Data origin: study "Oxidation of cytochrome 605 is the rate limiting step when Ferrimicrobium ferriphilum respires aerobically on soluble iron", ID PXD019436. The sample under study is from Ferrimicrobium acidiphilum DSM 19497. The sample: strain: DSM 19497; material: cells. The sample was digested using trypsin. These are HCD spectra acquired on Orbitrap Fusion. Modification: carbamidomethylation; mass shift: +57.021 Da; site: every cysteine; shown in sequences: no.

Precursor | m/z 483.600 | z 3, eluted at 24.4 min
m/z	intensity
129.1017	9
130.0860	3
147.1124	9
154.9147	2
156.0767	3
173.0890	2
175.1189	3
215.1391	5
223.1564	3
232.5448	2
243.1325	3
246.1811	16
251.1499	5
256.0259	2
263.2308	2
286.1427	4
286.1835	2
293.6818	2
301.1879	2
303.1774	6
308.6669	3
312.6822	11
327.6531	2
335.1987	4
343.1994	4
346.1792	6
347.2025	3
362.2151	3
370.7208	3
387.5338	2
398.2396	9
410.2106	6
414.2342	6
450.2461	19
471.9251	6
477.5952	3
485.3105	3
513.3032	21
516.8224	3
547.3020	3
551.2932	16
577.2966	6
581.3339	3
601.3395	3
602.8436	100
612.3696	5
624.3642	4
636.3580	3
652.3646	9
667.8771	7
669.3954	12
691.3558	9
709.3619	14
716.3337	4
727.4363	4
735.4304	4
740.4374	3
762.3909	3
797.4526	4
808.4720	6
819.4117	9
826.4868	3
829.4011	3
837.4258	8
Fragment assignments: y1 +R at 175.12, y3 +AG at 303.18, y4 +F at 450.25, y5 +T at 551.29, y7 +GT at 709.36, y9 +GA at 837.43, b4 at 414.23, b5 +V at 513.30, b6 +V at 612.37, b7 +G at 669.40, b7 2+ at 335.20, b8 +A at 740.44, b8 2+ at 370.72, b9 +G at 797.45, y7-H2O at 691.36, y7-H2O 2+ at 346.18, y8-H2O at 762.39, y9-H2O at 819.41, y9-H2O 2+ at 410.21, b7-NH3 at 652.36, a5 at 485.31, precursor-H2O 3+ at 477.60
Best candidate: KDAVVVGAGTTFAGR
Certainty: 0.99
Mods: none | Elemental formula: C63H105N19O20 | Monoisotopic mass: 1447.7783 Da | Explained intensity: 39% | Protein's organism: Ferrimicrobium acidiphilum | Measured neutral mass: 1447.778 Da | Stretches of unproven order: K1-V4, A13-G14